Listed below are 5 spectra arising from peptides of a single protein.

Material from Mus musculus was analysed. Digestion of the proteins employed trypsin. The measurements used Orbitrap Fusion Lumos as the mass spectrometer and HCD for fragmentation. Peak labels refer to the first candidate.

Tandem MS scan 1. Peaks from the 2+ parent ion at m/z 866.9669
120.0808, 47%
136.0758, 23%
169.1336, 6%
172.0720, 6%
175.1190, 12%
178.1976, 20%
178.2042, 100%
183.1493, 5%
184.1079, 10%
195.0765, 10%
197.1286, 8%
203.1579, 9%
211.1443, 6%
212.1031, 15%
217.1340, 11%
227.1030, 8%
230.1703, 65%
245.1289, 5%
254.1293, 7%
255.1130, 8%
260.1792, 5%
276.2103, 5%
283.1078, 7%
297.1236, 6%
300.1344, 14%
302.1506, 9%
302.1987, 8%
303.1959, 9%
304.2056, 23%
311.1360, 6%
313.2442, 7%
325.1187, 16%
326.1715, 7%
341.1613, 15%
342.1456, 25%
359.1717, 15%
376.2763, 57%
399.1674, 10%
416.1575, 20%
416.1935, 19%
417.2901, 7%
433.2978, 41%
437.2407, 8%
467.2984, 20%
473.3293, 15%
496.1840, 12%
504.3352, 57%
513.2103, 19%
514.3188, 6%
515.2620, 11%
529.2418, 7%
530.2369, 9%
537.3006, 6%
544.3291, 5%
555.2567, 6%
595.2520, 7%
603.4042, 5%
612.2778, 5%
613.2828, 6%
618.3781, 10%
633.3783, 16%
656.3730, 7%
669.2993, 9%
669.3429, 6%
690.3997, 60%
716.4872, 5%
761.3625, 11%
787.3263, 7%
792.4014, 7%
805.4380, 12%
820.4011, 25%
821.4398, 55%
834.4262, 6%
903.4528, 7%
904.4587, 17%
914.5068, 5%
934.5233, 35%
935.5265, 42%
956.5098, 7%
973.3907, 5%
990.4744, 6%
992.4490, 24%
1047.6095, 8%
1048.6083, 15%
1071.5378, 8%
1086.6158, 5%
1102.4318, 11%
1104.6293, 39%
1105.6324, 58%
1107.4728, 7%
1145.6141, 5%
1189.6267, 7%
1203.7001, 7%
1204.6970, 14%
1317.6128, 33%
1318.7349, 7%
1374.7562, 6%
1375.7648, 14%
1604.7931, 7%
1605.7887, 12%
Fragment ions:
376.2763,y1
433.2978,y2
504.3352,y3
633.3783,y4
690.3997,y5
821.4398,y6
934.5233,y7
1047.6095,y8
1104.6293,y9
1203.7001,y10
1374.7562,y12
212.1031,b2
359.1717,b3
416.1935,b4
530.2369,b5
1086.6158,y9-H2O
195.0765,b2-NH3
341.1613,b3-H2O
342.1456,b3-NH3
399.1674,b4-NH3
513.2103,b5-NH3
612.2778,b6-NH3
669.2993,b7-NH3
184.1079,a2
302.1506,internal PFG
515.2620,internal PFGNV
120.0808,imm F
230.1703,whole tag
935.5265,y7 isotope
Peptide: NPFGNVGLLMGEAGK(tmt)
Chance of being right: 0.99
Next best: none in contention

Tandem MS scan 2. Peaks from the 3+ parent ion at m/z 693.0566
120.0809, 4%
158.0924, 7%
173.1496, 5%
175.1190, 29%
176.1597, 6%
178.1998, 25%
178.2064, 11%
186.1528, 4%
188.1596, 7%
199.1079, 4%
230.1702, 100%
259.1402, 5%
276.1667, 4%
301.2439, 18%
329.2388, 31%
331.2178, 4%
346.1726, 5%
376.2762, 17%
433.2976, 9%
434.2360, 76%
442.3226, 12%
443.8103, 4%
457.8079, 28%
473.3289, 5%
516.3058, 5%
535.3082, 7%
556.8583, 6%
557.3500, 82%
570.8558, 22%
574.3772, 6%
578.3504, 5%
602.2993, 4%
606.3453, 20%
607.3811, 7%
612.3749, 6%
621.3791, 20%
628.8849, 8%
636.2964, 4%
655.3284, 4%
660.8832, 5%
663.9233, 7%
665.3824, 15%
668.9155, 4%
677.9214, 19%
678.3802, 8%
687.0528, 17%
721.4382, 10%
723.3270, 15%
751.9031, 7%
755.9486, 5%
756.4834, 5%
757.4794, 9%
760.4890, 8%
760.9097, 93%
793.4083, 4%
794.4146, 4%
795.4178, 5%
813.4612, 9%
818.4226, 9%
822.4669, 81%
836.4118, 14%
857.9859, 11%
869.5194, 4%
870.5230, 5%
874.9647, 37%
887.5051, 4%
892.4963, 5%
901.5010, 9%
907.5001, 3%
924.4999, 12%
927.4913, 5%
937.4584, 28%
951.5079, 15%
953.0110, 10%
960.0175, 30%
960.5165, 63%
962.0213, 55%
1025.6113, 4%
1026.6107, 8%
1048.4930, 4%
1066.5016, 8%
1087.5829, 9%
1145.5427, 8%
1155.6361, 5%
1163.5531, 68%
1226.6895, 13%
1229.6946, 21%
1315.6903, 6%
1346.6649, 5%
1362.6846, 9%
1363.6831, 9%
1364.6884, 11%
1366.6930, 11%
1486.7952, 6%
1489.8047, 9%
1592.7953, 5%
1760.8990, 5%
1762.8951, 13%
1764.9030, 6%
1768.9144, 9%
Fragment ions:
175.1190,y1
276.1667,y2
434.2360,y4
636.2964,y6
723.3270,y7
836.4118,y8
937.4584,y9
1066.5016,y10
1163.5531,y11
760.9097,y12^2
818.4226,y13^2
874.9647,y14^2
329.2388,b1
442.3226,b2
557.3500,b3
457.8079,b4^2
570.8558,b6^2
621.3791,b7^2
677.9214,b8^2
721.4382,b9^2
822.4669,b11^2
857.9859,b12^2
901.5010,b13^2
158.0924,y1-NH3
259.1402,y2-NH3
346.1726,y3-NH3
1048.4930,y10-H2O
1145.5427,y11-H2O
751.9031,y12-H2O^2
612.3749,b7-H2O^2
668.9155,b8-H2O^2
755.9486,b10-H2O^2
813.4612,b11-H2O^2
892.4963,b13-H2O^2
301.2439,a1
687.0528,prec-H2O^3
230.1702,whole tag
Peptide: (tmt)-VLDK(tmt)PETLSSDASTR
Chance of being right: 0.99
Next best: none in contention

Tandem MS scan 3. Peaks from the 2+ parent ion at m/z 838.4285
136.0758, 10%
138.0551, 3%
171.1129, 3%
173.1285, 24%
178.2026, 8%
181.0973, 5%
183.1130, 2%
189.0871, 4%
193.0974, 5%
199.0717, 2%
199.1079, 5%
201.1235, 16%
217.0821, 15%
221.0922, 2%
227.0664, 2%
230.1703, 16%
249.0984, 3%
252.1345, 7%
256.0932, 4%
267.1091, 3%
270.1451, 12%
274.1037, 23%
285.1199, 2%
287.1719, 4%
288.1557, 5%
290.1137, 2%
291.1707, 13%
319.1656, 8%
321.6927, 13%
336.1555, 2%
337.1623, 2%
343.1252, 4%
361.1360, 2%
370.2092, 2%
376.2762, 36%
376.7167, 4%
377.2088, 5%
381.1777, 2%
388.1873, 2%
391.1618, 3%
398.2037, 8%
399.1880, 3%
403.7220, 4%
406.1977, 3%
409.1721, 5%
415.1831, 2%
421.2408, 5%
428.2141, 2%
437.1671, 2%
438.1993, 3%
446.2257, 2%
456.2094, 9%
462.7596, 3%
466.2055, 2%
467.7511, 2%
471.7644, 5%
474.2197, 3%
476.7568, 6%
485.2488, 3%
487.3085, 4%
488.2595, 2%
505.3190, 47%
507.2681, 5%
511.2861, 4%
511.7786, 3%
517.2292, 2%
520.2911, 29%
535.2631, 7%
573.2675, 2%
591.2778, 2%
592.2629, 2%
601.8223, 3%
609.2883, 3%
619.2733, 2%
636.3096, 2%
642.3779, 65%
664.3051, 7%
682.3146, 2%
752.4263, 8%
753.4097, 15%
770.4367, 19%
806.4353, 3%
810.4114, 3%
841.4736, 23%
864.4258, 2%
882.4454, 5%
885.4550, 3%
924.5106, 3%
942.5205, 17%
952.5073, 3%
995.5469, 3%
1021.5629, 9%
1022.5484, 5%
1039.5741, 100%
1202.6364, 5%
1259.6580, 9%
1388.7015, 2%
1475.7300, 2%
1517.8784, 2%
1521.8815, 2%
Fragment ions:
376.2762,y1
505.3190,y2
642.3779,y3
770.4367,y4
841.4736,y5
942.5205,y6
471.7644,y6^2
1039.5741,y7
520.2911,y7^2
1202.6364,y8
601.8223,y8^2
1259.6580,y9
1388.7015,y10
1475.7300,y11
201.1235,b2
288.1557,b3
474.2197,b5
487.3085,y2-H2O
752.4263,y4-H2O
753.4097,y4-NH3
924.5106,y6-H2O
462.7596,y6-H2O^2
1021.5629,y7-H2O
1022.5484,y7-NH3
511.2861,y7-H2O^2
511.7786,y7-NH3^2
183.1130,b2-H2O
270.1451,b3-H2O
399.1880,b4-H2O
456.2094,b5-H2O
619.2733,b6-H2O
173.1285,a2
446.2257,a5
171.1129,internal PT-CO
181.0973,internal PT-H2O
189.0871,internal SE-CO
193.0974,internal GY-CO
199.0717,internal SE-H2O
199.1079,internal PT
217.0821,internal SE
221.0922,internal GY
249.0984,internal HE-H2O
256.0932,internal SEG-H2O
267.1091,internal HE
274.1037,internal SEG
337.1623,internal AQH
398.2037,internal PTAQ
437.1671,internal SEGY
466.2055,internal AQHE
535.2631,internal PTAQH
664.3051,internal PTAQHE
136.0758,imm Y
230.1703,whole tag
Peptide: SLSEGYPTAQHEK(tmt)
Chance of being right: 0.99
Next best: none in contention

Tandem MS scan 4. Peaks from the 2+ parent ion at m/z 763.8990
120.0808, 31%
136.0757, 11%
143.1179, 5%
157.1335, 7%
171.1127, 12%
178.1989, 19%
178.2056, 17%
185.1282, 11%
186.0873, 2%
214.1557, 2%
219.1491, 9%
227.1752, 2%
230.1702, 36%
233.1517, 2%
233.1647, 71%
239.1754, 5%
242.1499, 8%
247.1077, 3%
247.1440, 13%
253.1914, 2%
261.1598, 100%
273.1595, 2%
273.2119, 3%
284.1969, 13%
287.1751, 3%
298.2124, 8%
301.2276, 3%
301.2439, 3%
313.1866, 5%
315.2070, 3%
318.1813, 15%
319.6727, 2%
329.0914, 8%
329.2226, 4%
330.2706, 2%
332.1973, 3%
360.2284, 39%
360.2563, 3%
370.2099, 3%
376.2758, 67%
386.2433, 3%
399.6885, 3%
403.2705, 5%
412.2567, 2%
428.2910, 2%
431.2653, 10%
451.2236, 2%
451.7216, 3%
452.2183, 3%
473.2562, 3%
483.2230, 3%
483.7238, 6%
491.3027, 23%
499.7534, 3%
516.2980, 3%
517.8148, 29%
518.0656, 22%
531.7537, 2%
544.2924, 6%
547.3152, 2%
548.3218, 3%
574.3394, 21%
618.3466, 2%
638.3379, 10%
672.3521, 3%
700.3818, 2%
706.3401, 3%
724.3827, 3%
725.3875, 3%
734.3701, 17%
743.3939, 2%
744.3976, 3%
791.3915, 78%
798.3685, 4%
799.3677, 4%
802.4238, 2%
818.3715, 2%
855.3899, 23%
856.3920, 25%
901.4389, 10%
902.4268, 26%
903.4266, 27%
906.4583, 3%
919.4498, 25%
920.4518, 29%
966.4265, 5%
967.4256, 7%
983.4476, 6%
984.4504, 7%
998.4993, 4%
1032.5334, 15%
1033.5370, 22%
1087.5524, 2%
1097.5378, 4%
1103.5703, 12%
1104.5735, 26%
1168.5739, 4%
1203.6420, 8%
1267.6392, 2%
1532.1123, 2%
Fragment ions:
376.2758,y1
491.3027,y2
638.3379,y3
798.3685,y4
855.3899,y5
983.4476,y6
261.1598,b2
360.2284,b3
431.2653,b4
574.3394,y3-CH4SO
734.3701,y4-CH4SO
791.3915,y5-CH4SO
919.4498,y6-CH4SO
966.4265,y6-NH3
483.2230,y6-H2O^2
1032.5334,y7-CH4SO
1103.5703,y8-CH4SO
233.1647,a2
403.2705,a4
284.1969,internal VAL
313.1866,internal ALQ
318.1813,internal FVA
370.2099,internal ALQG
412.2567,internal VALQ
120.0808,imm F
230.1702,whole tag
856.3920,y5 isotope
920.4518,y6-CH4SO isotope
967.4256,y6-NH3 isotope
984.4504,y6 isotope
Peptide: LFVALQGC(cam)M(ox)DK(tmt)
Chance of being right: 0.99
Next best: none in contention

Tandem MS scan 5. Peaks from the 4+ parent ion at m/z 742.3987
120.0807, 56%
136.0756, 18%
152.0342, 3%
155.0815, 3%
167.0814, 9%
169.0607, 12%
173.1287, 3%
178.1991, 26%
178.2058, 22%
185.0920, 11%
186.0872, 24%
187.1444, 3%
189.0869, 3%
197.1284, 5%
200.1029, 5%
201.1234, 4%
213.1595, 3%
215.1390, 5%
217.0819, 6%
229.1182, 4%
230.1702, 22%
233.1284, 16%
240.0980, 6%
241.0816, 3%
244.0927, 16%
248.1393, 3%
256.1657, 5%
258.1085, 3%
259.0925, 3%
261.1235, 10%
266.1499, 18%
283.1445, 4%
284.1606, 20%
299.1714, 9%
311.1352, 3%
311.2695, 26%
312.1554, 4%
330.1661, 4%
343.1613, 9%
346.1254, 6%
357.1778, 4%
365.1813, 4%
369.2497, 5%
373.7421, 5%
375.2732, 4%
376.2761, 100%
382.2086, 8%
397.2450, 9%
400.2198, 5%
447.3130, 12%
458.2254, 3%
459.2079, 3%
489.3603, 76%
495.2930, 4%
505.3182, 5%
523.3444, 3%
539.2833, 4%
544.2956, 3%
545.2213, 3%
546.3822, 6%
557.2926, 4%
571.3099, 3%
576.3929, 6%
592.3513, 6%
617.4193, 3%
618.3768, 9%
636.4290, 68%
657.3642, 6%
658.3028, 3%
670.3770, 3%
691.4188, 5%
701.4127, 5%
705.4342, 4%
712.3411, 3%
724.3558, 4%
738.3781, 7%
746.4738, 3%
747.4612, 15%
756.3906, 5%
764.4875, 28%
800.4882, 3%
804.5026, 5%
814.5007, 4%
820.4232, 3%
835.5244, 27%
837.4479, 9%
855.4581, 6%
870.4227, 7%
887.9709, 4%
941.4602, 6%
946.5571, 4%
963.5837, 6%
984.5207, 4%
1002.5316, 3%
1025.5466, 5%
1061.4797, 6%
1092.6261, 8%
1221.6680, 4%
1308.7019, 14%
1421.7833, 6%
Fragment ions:
376.2761,y1
489.3603,y2
636.4290,y3
764.4875,y4
835.5244,y5
963.5837,y6
1092.6261,y7
1221.6680,y8
1308.7019,y9
1421.7833,y10
186.0872,b2
299.1714,b3
400.2198,b4
756.3906,b7
855.4581,b8
1002.5316,b9
746.4738,y4-H2O
747.4612,y4-NH3
946.5571,y6-NH3
169.0607,b2-NH3
382.2086,b4-H2O
495.2930,b5-H2O
738.3781,b7-H2O
837.4479,b8-H2O
984.5207,b9-H2O
167.0814,internal PS-H2O
173.1287,internal LS-CO
185.0920,internal PS
187.1444,internal LT-CO
189.0869,internal SE-CO
197.1284,internal LT-H2O
200.1029,internal QA
201.1234,internal LS
213.1595,internal VL
215.1390,internal LT
217.0819,internal SE
229.1182,internal ID
233.1284,internal PY-CO
240.0980,internal EQ-H2O
241.0816,internal EE-H2O
244.0927,internal DQ
258.1085,internal EQ
259.0925,internal EE
261.1235,internal PY
266.1499,internal PSV-H2O
284.1606,internal PSV
312.1554,internal TID-H2O
330.1661,internal TID
343.1613,internal DQV
346.1254,internal SEE
357.1778,internal IDQ
397.2450,internal PSVL
458.2254,internal TIDQ
459.2079,internal LSEE
657.3642,internal PYPSVL
120.0807,imm F
136.0756,imm Y
230.1702,whole tag
Peptide: GQLTIDQVFPYPSVLSEEQAQFLK(tmt)
Chance of being right: 0.99
Next best: none in contention

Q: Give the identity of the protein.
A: Very long-chain specific acyl-CoA dehydrogenase, mitochondrial (Acadvl, P50544).

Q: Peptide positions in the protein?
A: VLDKPETLSSDASTR (49-63), GQLTIDQVFPYPSVLSEEQAQFLK (81-104), LFVALQGCMDK (471-481), NPFGNVGLLMGEAGK (494-508), SLSEGYPTAQHEK (589-601).

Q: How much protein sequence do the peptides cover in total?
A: Residue count: 78 covered of 656 total (12%).